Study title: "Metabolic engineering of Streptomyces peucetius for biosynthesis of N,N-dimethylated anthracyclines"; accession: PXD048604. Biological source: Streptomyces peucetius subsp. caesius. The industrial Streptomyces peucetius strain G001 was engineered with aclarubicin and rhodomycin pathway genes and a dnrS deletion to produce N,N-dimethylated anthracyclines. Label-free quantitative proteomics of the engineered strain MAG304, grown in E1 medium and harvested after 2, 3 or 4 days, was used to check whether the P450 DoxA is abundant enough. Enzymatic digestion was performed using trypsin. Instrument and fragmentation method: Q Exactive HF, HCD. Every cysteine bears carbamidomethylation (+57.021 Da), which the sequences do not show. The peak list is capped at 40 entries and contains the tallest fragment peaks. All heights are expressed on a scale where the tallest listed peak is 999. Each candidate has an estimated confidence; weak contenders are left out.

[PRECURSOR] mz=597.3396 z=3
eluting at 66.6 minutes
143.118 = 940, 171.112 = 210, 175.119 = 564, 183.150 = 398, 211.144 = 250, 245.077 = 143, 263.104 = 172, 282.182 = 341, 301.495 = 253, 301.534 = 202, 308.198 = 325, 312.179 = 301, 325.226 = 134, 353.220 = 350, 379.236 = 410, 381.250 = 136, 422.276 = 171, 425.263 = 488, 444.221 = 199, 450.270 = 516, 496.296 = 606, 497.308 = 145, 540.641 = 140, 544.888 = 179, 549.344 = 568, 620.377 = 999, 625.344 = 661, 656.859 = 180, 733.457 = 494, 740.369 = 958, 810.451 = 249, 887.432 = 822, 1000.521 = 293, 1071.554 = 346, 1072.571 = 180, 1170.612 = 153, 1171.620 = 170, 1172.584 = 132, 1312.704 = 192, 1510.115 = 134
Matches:
* AVPPLAAVALFDEALHR - high, 99%
Chemical formula: C83H132N22O22; Precursor mass error: +4.6 ppm; Matched intensity: 84%; Bonds covered: 13 of 16; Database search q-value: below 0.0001; Source protein: Nuclease SbcCD subunit D (sbcD, A0ABY6I1M6); Protein's organism: Streptomyces peucetius; Precursor neutral mass: 1788.997 Da; Order not shown by the fragments: A1-V2, P3-L5
Identified fragments: 620.377 -> b7 | 740.369 -> y6 | 143.118 -> a2 | 887.432 -> y7 | 625.344 -> y5 | 496.296 -> y4 | 549.344 -> b6 | 175.119 -> y1 | 450.270 -> internal PPLAA | 425.263 -> y3 | 379.236 -> internal PPLA | 183.150 -> internal PL-CO | 353.220 -> internal PLAA | 1071.554 -> y9 | 282.182 -> internal PLA | 308.198 -> internal PPL | 312.179 -> y2 | 1000.521 -> y8 | 211.144 -> internal PL | 810.451 -> y15++ | 171.112 -> b2 | 444.221 -> y7++ | 1312.704 -> y12 | 656.859 -> y12++ | 263.104 -> internal FD | 1171.620 -> y10 iso1 | 1170.612 -> y10 | 245.077 -> internal DE